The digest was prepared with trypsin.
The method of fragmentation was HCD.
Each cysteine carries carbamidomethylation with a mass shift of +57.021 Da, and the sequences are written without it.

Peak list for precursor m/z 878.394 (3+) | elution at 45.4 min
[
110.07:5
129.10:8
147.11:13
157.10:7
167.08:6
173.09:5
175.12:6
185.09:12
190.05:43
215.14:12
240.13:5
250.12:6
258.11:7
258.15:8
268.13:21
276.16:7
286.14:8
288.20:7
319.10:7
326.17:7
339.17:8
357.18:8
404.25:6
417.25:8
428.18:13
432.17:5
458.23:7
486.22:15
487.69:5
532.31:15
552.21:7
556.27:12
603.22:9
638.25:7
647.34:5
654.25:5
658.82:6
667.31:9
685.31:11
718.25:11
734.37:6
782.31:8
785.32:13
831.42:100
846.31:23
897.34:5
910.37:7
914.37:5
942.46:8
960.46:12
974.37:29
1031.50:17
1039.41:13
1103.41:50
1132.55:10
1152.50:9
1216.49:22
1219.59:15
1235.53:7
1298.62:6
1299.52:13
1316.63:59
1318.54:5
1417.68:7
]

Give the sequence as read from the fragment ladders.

The neutral mass calculated from the precursor m/z 878.394 and charge 3+ is 2632.160 Da.

Here is the y series, read from the C-terminus and starting from water plus a proton (19.018):
y1 147.11: +128.09 = K
y2 276.16: +129.05 = E
y3 404.25: +128.09 = K
y4 532.31: +128.06 = Q
y5 647.34: +115.03 = D
y6 734.37: +87.03 = S
y7 831.42: +97.05 = P
y8 960.46: +129.04 = E
y9 1031.50: +71.04 = A
y10 1132.55: +101.05 = T
y11 1219.59: +87.04 = S
y12 1316.63: +97.04 = P
y13 1417.68: +101.05 = T
Spacing between the final y ion and MH+: 1215.49 = a gap that this step does not resolve

From the N-terminus, the b series, with one proton (1.007) as its origin:
b1 190.05: +189.04 = M(+15.99) with the terminal +42.01
b2 319.10: +129.05 = E
b4 603.22: +284.12 = a mass that would fit F + H
b5 718.25: +115.03 = D
b6 846.31: +128.06 = Q
b7 974.37: +128.06 = Q
b8 1103.41: +129.04 = E
b9 1216.49: +113.08 = L/I

Reading, N- to C-terminus: (ac)-M(ox)E[284.12]DQQELTPSTAEPSDQKEK (unresolved stretches are given as masses). L stands for leucine or isoleucine, which have the same mass.

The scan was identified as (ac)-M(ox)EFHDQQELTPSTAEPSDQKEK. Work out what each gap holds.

The gap of 284.12 is FH, calculated 284.127.
Peptide mass: 2632.160 Da (calculated).

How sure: 0.99
Ion assignments: {"immonium H": 110.07, "y1-H2O": 129.10, "y1": 147.11, "int(PS-CO)": 157.10, "int(PS-H2O)": 167.08, "int(TA)": 173.09, "int(PS)": 185.09, "b1": 190.05, "int(LT)": 215.14, "int(QE)": 258.11, "y2-H2O": 258.15, "int(TPS-H2O)": 268.13, "y2": 276.16, "int(TPS)": 286.14, "b2": 319.10, "int(PSTA)": 357.18, "y3": 404.25, "int(PSDQ)": 428.18, "int(PSTAE)": 486.22, "b7^2": 487.69, "y4": 532.31, "b8^2": 552.21, "int(PSDQK)": 556.27, "b4": 603.22, "y5": 647.34, "b5-CH4SO": 654.25, "y12^2": 658.82, "int(PSDQKE)": 685.31, "b5": 718.25, "y6": 734.37, "b6-CH4SO": 782.31, "y7": 831.42, "b6": 846.31, "b7-CH4SO": 910.37, "y8-H2O": 942.46, "y8": 960.46, "b7": 974.37, "y9": 1031.50, "b8-CH4SO": 1039.41, "b8": 1103.41, "y10": 1132.55, "b9-CH4SO": 1152.50, "b9": 1216.49, "y11": 1219.59, "b21-NH3^2": 1235.53, "y12-H2O": 1298.62, "b10-H2O": 1299.52, "y12": 1316.63, "y13": 1417.68}